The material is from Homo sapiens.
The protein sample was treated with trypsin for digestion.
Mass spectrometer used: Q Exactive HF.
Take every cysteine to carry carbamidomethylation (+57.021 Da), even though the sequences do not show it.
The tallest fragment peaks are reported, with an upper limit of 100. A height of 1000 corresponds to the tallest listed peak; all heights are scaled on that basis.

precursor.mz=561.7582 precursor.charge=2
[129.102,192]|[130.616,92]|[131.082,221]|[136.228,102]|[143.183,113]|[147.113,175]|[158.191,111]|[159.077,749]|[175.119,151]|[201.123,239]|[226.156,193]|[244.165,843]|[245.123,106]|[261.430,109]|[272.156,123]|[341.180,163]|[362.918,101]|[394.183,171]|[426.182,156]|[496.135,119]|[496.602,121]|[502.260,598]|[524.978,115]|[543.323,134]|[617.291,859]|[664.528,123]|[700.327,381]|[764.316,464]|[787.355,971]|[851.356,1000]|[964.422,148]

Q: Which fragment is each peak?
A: y1 +K = 147.113 | y2 +P = 244.165 | y6 = 502.260 | y7 +D = 617.291 | y8 +M[Oxidation] = 764.316 | y9 +S = 851.356 | y9^2 = 426.182 | b2 +TG = 159.077 | b3 +L = 272.156 | y1-18 = 129.102 | y2-18 = 226.156 | y8-64 = 700.327 | y9-64 = 787.355 | y9-64^2 = 394.183 | b4-18 = 341.180 | a2 = 131.082 | int LS = 201.123

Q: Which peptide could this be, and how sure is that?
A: TGLSM[Oxidation]DGGGSPK
Certainty: 0.99

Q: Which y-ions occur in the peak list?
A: y1, y2, y6, y7, y8 and y9.